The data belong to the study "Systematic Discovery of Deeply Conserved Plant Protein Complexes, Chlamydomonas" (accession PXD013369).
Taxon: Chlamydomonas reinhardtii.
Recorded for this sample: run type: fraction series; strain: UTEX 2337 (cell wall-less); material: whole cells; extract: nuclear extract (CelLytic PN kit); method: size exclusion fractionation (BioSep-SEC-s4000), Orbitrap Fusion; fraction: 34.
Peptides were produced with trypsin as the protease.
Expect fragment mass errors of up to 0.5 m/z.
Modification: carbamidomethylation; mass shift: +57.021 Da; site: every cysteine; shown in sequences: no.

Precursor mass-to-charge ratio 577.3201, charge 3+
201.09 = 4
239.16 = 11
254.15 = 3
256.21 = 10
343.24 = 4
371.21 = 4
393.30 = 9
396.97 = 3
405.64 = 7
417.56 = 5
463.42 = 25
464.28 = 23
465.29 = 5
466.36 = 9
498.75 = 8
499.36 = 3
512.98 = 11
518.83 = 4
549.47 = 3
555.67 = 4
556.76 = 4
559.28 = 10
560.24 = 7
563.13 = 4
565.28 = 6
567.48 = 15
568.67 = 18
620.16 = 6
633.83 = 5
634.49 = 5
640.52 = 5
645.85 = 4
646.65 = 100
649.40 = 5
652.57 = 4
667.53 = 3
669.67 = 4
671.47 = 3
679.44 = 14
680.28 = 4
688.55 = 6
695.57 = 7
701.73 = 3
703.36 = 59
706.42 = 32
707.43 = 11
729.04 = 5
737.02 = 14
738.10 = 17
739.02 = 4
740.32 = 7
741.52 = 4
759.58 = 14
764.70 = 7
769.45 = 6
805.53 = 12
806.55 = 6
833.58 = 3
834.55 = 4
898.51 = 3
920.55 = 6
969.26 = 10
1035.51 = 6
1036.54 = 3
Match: VRPITKDDVEIAFAR, firm, 99%
Mods: none
Precursor error: -8.0 ppm
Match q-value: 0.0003
Protein: Prokaryotic-type class I peptide chain release factors domain-containing protein (CHLRE_02g101800v5, A0A2K3E2C1)
Organism: Chlamydomonas reinhardtii
Residues the ladder does not order: V1-R2, P3-I4, E10-I11, F13-R15
Identified fragments:
706.42  y6
463.42  b8^2
464.28  y4
738.10  y13^2
567.48  b5
805.53  y7
239.16  b2-NH3
707.43  y6 isotope
512.98  b9^2
256.21  b2
466.36  b4
393.30  y3
695.57  b6
920.55  y8
806.55  y7 isotope
1035.51  y9
465.29  y4 isotope
549.47  b5-H2O
1036.54  y9 isotope
667.53  a6